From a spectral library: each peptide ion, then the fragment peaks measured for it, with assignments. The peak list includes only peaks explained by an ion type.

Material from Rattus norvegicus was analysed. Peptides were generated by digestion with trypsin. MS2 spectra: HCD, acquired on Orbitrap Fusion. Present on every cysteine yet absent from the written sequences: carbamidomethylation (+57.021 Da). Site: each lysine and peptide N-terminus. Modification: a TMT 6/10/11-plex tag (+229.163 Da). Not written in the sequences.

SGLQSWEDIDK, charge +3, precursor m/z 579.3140
159.092  309 imm W
230.170  1000 tag ion
374.224  108 b2+
376.276  306 y1+
459.313  85 a3+
487.308  215 b3+
491.303  277 y2+
587.372  58 a4+
604.387  85 y3+
615.366  254 b4+
674.403  65 a5+
684.388  127 b5-H2O+
701.401  48 y4-H2O+
702.398  203 b5+
719.413  131 y4+
848.457  66 y5+
1132.545  74 b8+
Reliability: 0.99

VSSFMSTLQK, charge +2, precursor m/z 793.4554
120.081  51 imm F
230.170  1000 tag ion
301.243  222 a1+
329.238  210 b1+
376.276  187 y1+
388.276  32 a2+
416.271  134 b2+
475.308  74 a3+
485.292  54 b3-H2O+
487.307  40 y2-NH3+
503.302  174 b3+
504.334  133 y2+
617.418  80 y3+
622.376  136 a4+
632.360  48 b4-H2O+
650.371  217 b4+
718.466  56 y4+
753.416  39 a5+
781.410  142 b5+
805.497  95 y5+
850.432  44 b6-H2O+
868.442  112 b6+
936.538  40 y6+
941.496  35 a7+
951.479  66 b7-H2O+
969.489  91 b7+
1082.573  31 b8+
1210.632  30 b9+
1257.668  51 y9+
Reliability: 0.99

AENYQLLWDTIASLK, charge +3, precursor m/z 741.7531
136.076  257 imm Y
159.092  492 imm W
230.170  265 tag ion
272.176  56 internal-LW-CO
300.171  46 internal-LW
301.207  68 b1+
302.114  91 internal-WD
376.276  574 y1+
385.151  93 internal-WDT-H2O
403.161  54 internal-WDT
430.250  128 b2+
489.360  247 y2+
544.293  586 b3+
576.392  539 y3+
629.419  44 y4-H2O+
647.429  698 y4+
679.361  139 a4+
707.357  328 b4+
760.513  111 y5+
807.420  127 a5+
835.415  1000 b5+
861.561  65 y6+
920.504  105 a6+
948.499  727 b6+
976.587  84 y7+
1061.582  449 b7+
1162.665  44 y8+
Reliability: 0.99

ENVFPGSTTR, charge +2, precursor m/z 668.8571
120.081  139 imm F
158.092  118 y1-NH3+
175.119  415 y1+
224.103  66 internal-PGS-H2O
230.170  1000 tag ion
242.114  66 internal-PGS
259.140  77 y2-NH3+
331.218  193 a1+
359.214  222 b1+
445.262  118 a2+
473.257  385 b2+
544.330  323 a3+
572.325  499 b3+
601.295  204 y6-NH3+
618.321  267 y6+
691.400  148 a4+
719.394  546 b4+
765.389  160 y7+
864.458  123 y8+
978.500  248 y9+
Reliability: 0.99

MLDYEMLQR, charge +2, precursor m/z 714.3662
136.076  217 imm Y
158.092  84 y1-NH3+
175.119  495 y1+
230.170  772 tag ion
286.151  194 y2-NH3+
293.113  162 internal-YE
303.178  103 y2+
333.216  204 a1+
361.211  325 b1+
399.235  71 y3-NH3+
408.140  118 internal-DYE
416.262  67 y3+
424.154  96 internal-YEM
474.295  140 b2+
547.302  310 y4+
589.322  873 b3+
724.389  76 a4+
752.385  373 b4+
839.407  745 y6+
853.433  237 a5+
881.427  1000 b5+
954.434  155 y7+
984.473  78 a6+
1012.467  378 b6+
1067.518  185 y8+
Reliability: 0.99